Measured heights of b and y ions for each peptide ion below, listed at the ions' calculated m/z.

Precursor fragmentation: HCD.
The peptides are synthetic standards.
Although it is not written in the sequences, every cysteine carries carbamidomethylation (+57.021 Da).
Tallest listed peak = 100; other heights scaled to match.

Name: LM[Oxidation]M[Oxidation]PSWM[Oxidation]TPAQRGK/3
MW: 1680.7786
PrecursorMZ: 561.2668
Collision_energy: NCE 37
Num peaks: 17
147.113 24 y1
204.134 4 y2
261.127 29 b2
280.169 4 y5++
328.696 18 y6++
360.235 6 y3
408.162 9 b3
488.294 8 y4
559.331 22 y5
589.293 2 y10++
592.247 4 b5
637.819 6 y11++
656.384 100 y6
757.432 28 y7
778.326 5 b6
904.467 6 y8
1090.546 2 y9

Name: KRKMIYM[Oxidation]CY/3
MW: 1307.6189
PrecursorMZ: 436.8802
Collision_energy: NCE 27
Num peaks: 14
182.081 55 y1
272.673 1 b4++
285.203 2 b2
329.215 3 b5++
342.112 13 y2
410.747 18 b6++
413.298 1 b3
484.264 100 b7++
489.147 3 y3
544.339 2 b4
564.280 98 b8++
657.423 5 b5
820.486 4 b6
967.522 2 b7

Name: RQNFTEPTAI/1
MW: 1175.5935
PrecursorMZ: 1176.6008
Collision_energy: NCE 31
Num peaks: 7
285.167 10 b2
399.210 4 b3
401.239 17 y4
546.278 5 b4
647.326 8 b5
776.369 100 b6
1045.506 10 b9

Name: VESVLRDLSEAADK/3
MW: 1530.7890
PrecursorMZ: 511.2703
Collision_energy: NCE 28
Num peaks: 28
147.113 3 y1
202.611 1 y4++
229.118 19 b2
262.140 3 y2
310.648 1 y6++
316.150 1 b3
333.177 1 y3
342.706 1 b6++
400.219 1 b7++
404.214 2 y4
415.219 1 b4
456.761 1 b8++
500.277 1 b9++
502.754 1 y9++
533.257 1 y5
559.296 6 y10++
564.798 1 b10++
600.317 1 b11++
608.830 6 y11++
620.289 2 y6
652.346 100 y12++
684.404 1 b6
716.868 35 y13++
733.373 1 y7
799.431 1 b7
848.400 1 y8
912.515 1 b8
999.547 1 b9

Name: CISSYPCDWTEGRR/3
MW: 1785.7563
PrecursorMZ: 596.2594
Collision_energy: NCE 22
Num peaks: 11
175.119 1 y1
274.122 12 b2
361.154 3 b3
402.709 2 y6++
448.186 1 b4
588.764 16 y9++
670.296 5 y10++
713.812 10 y11++
757.328 100 y12++
804.411 1 y6
813.870 3 y13++

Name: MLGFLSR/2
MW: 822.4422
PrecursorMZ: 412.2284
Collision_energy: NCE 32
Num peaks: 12
175.119 8 y1
245.132 10 b2
261.655 1 y4++
262.151 4 y2
302.153 3 b3
346.708 1 y6++
375.235 7 y3
449.222 1 b4
522.303 7 y4
562.306 3 b5
579.325 100 y5
692.409 30 y6

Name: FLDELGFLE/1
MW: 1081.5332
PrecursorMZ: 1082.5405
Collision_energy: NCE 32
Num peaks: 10
148.060 6 y1
261.160 66 b2
376.187 100 b3
465.234 16 y4
505.229 64 b4
578.318 9 y5
618.313 9 b5
675.335 43 b6
822.388 14 y7
822.403 14 b7

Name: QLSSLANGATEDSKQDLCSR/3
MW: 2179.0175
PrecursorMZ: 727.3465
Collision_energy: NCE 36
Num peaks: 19
175.119 50 y1
242.150 40 b2
329.182 17 b3
422.182 24 y3
535.266 100 y4
650.293 67 y5
669.801 38 y11++
705.320 20 y12++
733.831 29 y13++
778.351 90 y6
790.852 13 y14++
826.371 31 y15++
906.446 38 y7
993.478 52 y8
1003.460 13 b19++
1026.487 17 y19++
1108.505 44 y9
1237.548 26 y10
1338.595 44 y11

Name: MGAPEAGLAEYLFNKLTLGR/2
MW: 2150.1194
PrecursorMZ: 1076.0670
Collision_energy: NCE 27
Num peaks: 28
175.119 4 y1
189.069 4 b2
232.140 14 y2
260.106 7 b3
345.224 9 y3
446.272 25 y4
557.239 14 b6
559.356 9 y5
614.260 10 b7
687.451 5 y6
727.344 15 b8
797.951 7 y14++
798.381 7 b9
801.494 9 y7
833.470 18 y15++
927.424 12 b10
946.517 100 y17++
948.562 20 y8
982.036 13 y18++
1010.547 12 y19++
1061.647 9 y9
1090.487 7 b11
1224.710 23 y10
1350.640 5 b13
1353.753 22 y11
1424.790 39 y12
1537.874 6 y13
1594.895 21 y14

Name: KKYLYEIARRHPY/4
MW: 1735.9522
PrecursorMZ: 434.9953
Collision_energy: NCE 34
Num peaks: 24
129.102 18 b2++
182.081 11 y1
257.197 2 b2
267.176 1 b4++
279.134 33 y2
304.844 1 y7+++
364.701 1 y5++
400.220 9 y6++
402.212 1 y9+++
413.229 1 b6++
416.193 3 y3
420.261 3 b3
456.762 48 y7++
519.300 1 b12+++
521.283 100 y8++
533.345 1 b4
536.960 1 y12+++
572.294 2 y4
583.340 1 b9++
602.815 53 y9++
659.357 11 y10++
661.391 1 b10++
728.395 2 y5
740.888 8 y11++

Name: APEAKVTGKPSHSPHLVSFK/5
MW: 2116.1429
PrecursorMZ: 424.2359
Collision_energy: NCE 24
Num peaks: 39
147.113 29 y1
169.097 24 b2
294.181 9 y2
297.186 17 y5++
298.140 19 b3
298.674 2 b6++
351.194 3 y9+++
365.716 10 y6++
381.213 52 y3
401.888 3 b12+++
412.556 76 y11+++
414.242 32 y7++
455.254 6 y12+++
457.758 18 y8++
474.261 12 y13+++
480.282 51 y4
497.272 12 b5
507.944 70 y14+++
508.935 35 b15+++
526.288 22 y9++
540.967 31 y15+++
546.630 12 b16+++
569.804 10 y10++
579.653 7 b17+++
583.665 12 y16+++
593.366 31 y5
602.328 4 b12++
607.344 25 y17+++
608.664 10 b18+++
618.330 100 y11++
645.844 4 b13++
650.358 18 y18+++
710.888 4 y13++
730.425 5 y6
761.412 7 y14++
762.900 5 b15++
810.946 4 y15++
827.477 14 y7
914.509 3 y8

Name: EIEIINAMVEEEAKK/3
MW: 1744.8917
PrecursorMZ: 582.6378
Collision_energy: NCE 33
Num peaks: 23
147.113 18 y1
243.134 59 b2
275.208 12 y2
346.245 20 y3
372.177 12 b3
416.724 8 y7++
475.287 14 y4
482.244 9 y8++
485.261 6 b4
517.763 19 y9++
574.784 51 y10++
604.330 25 y5
631.326 54 y11++
687.869 14 y12++
712.388 2 b6
733.373 72 y6
752.390 10 y13++
783.425 6 b7
832.441 100 y7
963.482 74 y8
1034.519 55 y9
1148.562 64 y10
1261.646 15 y11

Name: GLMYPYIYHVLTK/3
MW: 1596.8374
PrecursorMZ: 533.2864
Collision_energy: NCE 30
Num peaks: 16
147.113 7 y1
171.113 19 b2
248.160 10 y2
302.153 9 b3
361.245 7 y3
460.313 4 y4
465.217 1 b4
518.795 7 y8++
567.321 100 y9++
597.372 10 y5
648.853 23 y10++
714.373 2 y11++
760.435 25 y6
873.519 26 y7
1036.583 17 y8
1133.635 20 y9

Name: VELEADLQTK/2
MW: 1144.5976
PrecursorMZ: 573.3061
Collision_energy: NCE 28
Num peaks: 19
147.113 2 y1
229.118 91 b2
248.160 6 y2
342.202 12 b3
376.219 5 y3
402.709 1 y7++
459.251 14 y8++
471.245 4 b4
489.303 10 y4
523.772 2 y9++
542.282 2 b5
604.330 15 y5
657.309 1 b6
675.367 50 y6
770.393 1 b7
804.410 50 y7
898.452 1 b8
917.494 100 y8
1046.536 14 y9